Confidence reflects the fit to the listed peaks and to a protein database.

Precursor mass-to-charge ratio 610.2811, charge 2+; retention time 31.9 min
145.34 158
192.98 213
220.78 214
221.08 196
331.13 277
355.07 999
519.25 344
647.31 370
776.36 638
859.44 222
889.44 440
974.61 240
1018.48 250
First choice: SNELEQSEQR [near certain]
Modifications: none | Chemical formula: C47H78N16O22 | Precursor error: -0.0 ppm | Explained intensity: 51% | Measured neutral mass: 1218.548 Da
Matched peaks:
- 331.13: b3
- 519.25: y4
- 647.31: y5
- 776.36: y6
- 889.44: y7
- 1018.48: y8

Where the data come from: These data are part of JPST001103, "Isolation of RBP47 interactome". The biological material was derived from Arabidopsis thaliana. Experimental condition: material: leaf; extract: anti-GFP immunoprecipitate, on-bead tryptic digest. The proteins were cleaved with trypsin. The mass spectrometer was LTQ Orbitrap.